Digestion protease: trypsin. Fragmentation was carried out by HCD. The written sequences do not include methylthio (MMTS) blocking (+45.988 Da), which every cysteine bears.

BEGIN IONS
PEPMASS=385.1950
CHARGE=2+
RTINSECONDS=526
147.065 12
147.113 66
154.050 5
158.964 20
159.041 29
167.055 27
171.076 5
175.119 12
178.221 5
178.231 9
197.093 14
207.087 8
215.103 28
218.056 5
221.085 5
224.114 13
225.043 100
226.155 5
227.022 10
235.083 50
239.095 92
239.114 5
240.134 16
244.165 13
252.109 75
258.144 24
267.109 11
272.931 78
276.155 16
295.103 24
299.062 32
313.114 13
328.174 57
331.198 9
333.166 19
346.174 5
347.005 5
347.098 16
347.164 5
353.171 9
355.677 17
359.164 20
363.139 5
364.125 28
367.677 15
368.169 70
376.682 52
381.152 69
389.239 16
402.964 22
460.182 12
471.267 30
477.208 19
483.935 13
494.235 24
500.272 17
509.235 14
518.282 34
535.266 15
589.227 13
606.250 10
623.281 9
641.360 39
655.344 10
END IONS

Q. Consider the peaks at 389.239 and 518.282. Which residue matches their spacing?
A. Observed difference: 129.043. Matching residue: glutamate (E). Residue mass: 129.043.

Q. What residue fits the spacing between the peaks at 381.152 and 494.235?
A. The gap comes to 113.083. The residue that fits is leucine or isoleucine (L/I), residue mass 113.084.

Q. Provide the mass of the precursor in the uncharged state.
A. Neutral mass = 2 × (m/z − 1.00728) = 768.375 Da.

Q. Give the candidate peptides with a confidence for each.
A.
1. NHELSGL 90%

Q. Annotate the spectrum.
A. 276.155 -> y3; 389.239 -> y4; 518.282 -> y5; 655.344 -> y6; 328.174 -> y6^2; 252.109 -> b2; 381.152 -> b3; 494.235 -> b4; 258.144 -> y3-18; 500.272 -> y5-18; 235.083 -> b2-17; 363.139 -> b3-18; 364.125 -> b3-17; 477.208 -> b4-17; 224.114 -> a2; 376.682 -> parent-17^2

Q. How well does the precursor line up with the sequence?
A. Compared with the calculated m/z (385.1956), the error amounts to -1.5 ppm.

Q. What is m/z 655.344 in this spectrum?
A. The ion observed at m/z 655.344 is y6. It represents the last 6 residues (HELSGL), charge 1+.

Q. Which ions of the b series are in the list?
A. b2, b3 and b4.